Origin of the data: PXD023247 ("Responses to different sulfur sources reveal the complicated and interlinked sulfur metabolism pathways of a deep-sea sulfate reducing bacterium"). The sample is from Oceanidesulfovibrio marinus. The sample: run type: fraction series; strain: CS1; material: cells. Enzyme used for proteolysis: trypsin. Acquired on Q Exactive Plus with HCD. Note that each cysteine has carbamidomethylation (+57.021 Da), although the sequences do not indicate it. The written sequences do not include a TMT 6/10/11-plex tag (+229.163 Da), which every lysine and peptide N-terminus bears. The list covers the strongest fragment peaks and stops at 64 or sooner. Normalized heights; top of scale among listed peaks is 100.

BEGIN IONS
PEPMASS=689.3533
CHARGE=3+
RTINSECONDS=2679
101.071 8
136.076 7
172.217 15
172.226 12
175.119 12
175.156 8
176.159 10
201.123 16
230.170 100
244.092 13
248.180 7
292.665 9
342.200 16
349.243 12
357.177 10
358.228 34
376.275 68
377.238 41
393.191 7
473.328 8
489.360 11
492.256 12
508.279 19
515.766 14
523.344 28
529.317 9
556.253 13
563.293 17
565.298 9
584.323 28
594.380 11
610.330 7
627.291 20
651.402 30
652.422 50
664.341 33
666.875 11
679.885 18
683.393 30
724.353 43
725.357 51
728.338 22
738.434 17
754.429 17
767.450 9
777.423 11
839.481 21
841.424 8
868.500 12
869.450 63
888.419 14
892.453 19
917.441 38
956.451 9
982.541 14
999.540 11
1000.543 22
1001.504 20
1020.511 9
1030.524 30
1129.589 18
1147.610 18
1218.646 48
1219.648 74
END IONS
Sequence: QPEVADLQDLTAYAM(ox)R
Probability: 0.99
Mods: oxidation on M15
Calculated mass: 2065.0353 Da
Precursor mass error: +1.3 ppm
Intensity explained: 36%
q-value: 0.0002
Observed mass: 2065.038 Da
Fragment assignments:
* 230.170 = cleaved tag
* 869.450 = b6
* 358.228 = b1
* 664.341 = y6-64
* 683.393 = b4
* 584.323 = b3
* 728.338 = y6
* 627.291 = y5
* 892.453 = y8-64
* 563.293 = y5-64
* 754.429 = b5
* 982.541 = b7
* 556.253 = y4
* 492.256 = y4-64
* 175.119 = y1
* 777.423 = y7-64
* 357.177 = DLQ internal
* 1020.511 = y9-64
* 956.451 = y8
* 101.071 = imm Q
* 841.424 = y7
* 393.191 = y3
* 136.076 = imm Y
Looks chimeric with: EGLSEGDLVVTSGAFK, charge 3, m/z 689.72; its peaks: y1 376.275, y2 523.344, b3 529.317, y3 594.380, y4 651.402, y5 738.434, y6 839.481, b7 917.441, b8 1030.524, b9 1129.589